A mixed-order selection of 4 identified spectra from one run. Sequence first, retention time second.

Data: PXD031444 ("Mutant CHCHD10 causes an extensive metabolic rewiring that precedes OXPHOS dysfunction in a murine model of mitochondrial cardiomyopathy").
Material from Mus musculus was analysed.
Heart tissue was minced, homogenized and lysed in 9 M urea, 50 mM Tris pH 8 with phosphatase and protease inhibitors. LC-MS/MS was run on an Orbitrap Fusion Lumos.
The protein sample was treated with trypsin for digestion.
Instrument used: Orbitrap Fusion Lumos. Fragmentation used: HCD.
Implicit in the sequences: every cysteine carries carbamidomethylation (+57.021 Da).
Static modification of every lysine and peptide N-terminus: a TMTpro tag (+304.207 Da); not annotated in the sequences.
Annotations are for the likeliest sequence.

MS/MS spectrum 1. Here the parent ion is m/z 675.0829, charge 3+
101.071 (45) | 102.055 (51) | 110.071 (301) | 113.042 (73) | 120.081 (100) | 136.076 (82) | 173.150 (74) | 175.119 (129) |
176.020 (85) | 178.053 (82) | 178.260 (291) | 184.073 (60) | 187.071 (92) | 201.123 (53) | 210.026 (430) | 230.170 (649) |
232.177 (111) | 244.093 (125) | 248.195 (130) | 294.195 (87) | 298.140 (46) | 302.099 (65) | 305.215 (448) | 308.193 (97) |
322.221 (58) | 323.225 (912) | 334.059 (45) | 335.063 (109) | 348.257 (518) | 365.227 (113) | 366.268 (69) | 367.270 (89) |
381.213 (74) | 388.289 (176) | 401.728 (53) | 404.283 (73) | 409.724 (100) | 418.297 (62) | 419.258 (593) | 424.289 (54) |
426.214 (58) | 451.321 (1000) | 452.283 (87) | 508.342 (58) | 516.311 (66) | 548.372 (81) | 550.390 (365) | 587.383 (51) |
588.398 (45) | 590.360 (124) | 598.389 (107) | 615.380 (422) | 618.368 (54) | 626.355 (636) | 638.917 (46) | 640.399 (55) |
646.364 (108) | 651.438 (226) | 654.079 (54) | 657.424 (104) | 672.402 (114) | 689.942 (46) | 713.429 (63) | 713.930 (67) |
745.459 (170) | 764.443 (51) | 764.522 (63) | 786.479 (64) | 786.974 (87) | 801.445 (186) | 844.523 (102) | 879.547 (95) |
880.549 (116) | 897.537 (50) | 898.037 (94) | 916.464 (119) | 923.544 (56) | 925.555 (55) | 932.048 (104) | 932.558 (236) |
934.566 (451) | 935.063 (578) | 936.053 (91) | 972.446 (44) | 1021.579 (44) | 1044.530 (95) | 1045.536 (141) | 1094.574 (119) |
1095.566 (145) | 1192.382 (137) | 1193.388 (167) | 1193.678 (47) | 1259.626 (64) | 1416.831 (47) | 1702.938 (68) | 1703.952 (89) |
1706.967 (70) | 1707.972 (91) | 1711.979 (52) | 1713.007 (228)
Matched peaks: 110.071 = immonium H | 120.081 = immonium F | 305.215 = whole tag | 424.289 = a1 | 451.321 = y1 | 452.283 = b1 | 590.360 = b5++ | 598.389 = y2 | 618.368 = a3 | 638.917 = y5++ | 646.364 = b3 | 713.429 = b7++ | 713.930 = b7++ isotope | 745.459 = y3 | 786.479 = y8++ | 786.974 = y8++ isotope | 844.523 = y4
Ranked matches:
- FGHTKVFFK (99%)
Recorded at 56.1 min

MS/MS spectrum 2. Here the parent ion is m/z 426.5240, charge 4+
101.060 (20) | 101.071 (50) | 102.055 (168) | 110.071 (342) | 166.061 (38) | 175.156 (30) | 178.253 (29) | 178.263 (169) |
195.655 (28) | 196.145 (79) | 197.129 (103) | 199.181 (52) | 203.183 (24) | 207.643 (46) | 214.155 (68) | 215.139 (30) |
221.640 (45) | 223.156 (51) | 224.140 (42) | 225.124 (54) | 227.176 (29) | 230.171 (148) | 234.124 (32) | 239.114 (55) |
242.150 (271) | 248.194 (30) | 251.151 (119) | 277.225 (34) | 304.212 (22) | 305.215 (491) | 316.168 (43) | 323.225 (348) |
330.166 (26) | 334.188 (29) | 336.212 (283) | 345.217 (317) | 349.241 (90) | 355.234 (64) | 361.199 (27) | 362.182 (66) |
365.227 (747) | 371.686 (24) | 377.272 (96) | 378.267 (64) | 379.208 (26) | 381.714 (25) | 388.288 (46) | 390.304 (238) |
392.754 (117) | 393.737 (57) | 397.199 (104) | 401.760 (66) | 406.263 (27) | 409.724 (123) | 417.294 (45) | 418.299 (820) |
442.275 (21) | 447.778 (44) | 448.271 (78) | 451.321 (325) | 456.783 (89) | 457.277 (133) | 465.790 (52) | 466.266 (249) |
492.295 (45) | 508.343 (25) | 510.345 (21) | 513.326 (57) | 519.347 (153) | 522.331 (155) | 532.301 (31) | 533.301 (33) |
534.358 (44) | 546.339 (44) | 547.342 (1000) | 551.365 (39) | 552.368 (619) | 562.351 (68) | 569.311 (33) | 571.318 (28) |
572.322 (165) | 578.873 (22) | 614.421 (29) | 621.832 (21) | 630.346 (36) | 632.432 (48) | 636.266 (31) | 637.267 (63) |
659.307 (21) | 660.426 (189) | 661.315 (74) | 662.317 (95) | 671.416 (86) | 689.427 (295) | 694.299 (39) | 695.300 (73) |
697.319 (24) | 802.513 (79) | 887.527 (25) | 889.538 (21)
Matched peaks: 101.071 = immonium Q | 102.055 = immonium E | 110.071 = immonium H | 199.181 = int. IL-CO | 214.155 = int. LQ-CO | 223.156 = int. IH-CO | 227.176 = int. IL | 239.114 = int. HT | 242.150 = int. LQ | 251.151 = int. IH | 305.215 = whole tag | 336.212 = y3-H2O++ | 345.217 = y3++ | 355.234 = int. ILQ | 379.208 = int. QIH | 390.304 = a1 | 392.754 = y4-H2O++ | 401.760 = y4++ | 418.299 = b1 | 451.321 = y1 | 456.783 = y5-H2O++ | 457.277 = y5-NH3++ | 465.790 = y5++ | 492.295 = int. LQIH | 513.326 = y6-H2O++ | 519.347 = a2 | 522.331 = y6++ | 534.358 = y2-H2O | 547.342 = b2 | 552.368 = y2 | 578.873 = y7++ | 632.432 = a3 | 660.426 = b3 | 671.416 = y3-H2O | 689.427 = y3 | 802.513 = y4
Ranked matches:
- LEILQIHTK (99%)
Recorded at 67.0 min

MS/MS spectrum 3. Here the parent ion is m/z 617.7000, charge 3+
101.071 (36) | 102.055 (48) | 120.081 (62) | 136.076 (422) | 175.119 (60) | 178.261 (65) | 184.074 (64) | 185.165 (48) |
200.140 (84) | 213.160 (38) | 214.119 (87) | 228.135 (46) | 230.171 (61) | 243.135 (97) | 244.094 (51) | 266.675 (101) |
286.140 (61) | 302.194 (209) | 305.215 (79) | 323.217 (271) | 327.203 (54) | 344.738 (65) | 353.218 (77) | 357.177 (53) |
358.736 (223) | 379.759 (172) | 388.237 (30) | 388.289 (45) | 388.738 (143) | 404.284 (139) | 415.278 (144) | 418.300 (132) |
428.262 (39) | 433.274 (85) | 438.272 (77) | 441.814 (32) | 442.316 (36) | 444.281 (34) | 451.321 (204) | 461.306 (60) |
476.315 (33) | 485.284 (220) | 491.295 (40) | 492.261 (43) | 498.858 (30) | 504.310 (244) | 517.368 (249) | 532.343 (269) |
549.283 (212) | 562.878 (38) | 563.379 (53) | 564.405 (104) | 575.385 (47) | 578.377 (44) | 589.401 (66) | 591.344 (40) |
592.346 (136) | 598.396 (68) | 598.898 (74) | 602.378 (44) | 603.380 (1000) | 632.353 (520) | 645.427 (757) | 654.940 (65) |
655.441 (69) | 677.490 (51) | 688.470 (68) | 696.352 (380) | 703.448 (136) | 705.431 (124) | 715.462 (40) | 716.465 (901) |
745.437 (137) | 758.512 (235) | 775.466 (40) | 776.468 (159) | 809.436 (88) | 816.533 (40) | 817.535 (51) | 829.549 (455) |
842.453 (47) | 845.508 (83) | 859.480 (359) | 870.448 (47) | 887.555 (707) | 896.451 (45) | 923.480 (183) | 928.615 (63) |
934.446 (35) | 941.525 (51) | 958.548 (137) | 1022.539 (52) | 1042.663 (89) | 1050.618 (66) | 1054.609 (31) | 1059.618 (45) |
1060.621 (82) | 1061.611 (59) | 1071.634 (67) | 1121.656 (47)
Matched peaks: 101.071 = immonium Q | 120.081 = immonium F | 175.119 = y1 | 228.135 = int. GGI | 305.215 = whole tag | 327.203 = int. LVN | 404.284 = b1 | 428.262 = y4-CH4SO | 485.284 = y5-CH4SO | 492.261 = y4 | 532.343 = b2 | 549.283 = y5 | 575.385 = a3 | 603.380 = b3 | 632.353 = y6-CH4SO | 688.470 = a4 | 696.352 = y6 | 716.465 = b4 | 745.437 = y7-CH4SO | 809.436 = y7 | 829.549 = b5 | 859.480 = y8-CH4SO | 923.480 = y8 | 928.615 = b6 | 958.548 = y9-CH4SO | 1022.539 = y9 | 1042.663 = b7 | 1071.634 = y10-CH4SO
Ranked matches:
- VQAILVNIFGGIM[Oxidation]R (99%)
Recorded at 119.3 min

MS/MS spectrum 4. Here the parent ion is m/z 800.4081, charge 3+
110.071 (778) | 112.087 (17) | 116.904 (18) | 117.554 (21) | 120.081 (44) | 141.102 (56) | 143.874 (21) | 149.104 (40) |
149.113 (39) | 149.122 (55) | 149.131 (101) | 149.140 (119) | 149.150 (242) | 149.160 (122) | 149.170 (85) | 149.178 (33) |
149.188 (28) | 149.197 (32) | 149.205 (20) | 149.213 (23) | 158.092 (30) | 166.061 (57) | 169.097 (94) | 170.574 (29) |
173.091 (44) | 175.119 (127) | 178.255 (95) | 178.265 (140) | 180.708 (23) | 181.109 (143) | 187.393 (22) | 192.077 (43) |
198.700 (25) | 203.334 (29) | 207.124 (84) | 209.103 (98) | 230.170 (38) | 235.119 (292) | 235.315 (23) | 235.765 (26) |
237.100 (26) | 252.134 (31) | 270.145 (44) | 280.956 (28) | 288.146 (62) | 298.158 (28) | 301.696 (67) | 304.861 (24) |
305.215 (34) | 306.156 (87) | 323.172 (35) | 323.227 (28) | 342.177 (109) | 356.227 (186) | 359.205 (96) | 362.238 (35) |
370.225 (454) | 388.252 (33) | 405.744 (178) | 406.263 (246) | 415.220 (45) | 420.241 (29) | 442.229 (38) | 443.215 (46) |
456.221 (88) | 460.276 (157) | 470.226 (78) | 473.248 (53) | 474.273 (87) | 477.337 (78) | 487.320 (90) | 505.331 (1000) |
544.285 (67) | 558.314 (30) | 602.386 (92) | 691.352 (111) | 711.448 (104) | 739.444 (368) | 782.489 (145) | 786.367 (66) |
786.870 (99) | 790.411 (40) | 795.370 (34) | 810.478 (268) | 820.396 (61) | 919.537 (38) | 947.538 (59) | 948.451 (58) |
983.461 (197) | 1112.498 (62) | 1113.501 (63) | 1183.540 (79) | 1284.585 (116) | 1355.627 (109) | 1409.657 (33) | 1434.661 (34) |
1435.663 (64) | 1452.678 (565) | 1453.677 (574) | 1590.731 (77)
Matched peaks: 110.071 = immonium H | 112.087 = immonium R-NH3 | 120.081 = immonium F | 141.102 = int. PA-CO | 158.092 = y1-NH3 | 169.097 = int. PA | 173.091 = int. AT | 175.119 = y1 | 181.109 = int. HA-CO | 207.124 = int. PH-CO | 209.103 = int. HA | 235.119 = int. PH | 252.134 = int. PAT-H2O | 270.145 = int. PAT | 305.215 = whole tag | 306.156 = int. PHA | 342.177 = y3-NH3 | 359.205 = y3 | 370.225 = b4++ | 405.744 = b5++ | 406.263 = b1 | 443.215 = int. PHAH | 456.221 = y4-NH3 | 470.226 = int. PATAE | 473.248 = y4 | 474.273 = b6++ | 477.337 = a2 | 487.320 = b2-H2O | 505.331 = b2 | 544.285 = y5 | 558.314 = b8++ | 602.386 = b3 | 691.352 = y6 | 711.448 = a4 | 739.444 = b4 | 782.489 = a5 | 786.367 = y14-H2O++ | 786.870 = y14-H2O++ isotope | 790.411 = b12++ | 795.370 = y14++ | 810.478 = b5 | 820.396 = y7 | 947.538 = b6 | 983.461 = y8 | 1112.498 = y9 | 1113.501 = y9 isotope | 1183.540 = y10 | 1284.585 = y11 | 1355.627 = y12 | 1434.661 = y13-H2O | 1435.663 = y13-NH3 | 1452.678 = y13 | 1453.677 = y13 isotope
Ranked matches:
- TVPHAHPATAEYEFANPSR (99%)
Recorded at 30.3 min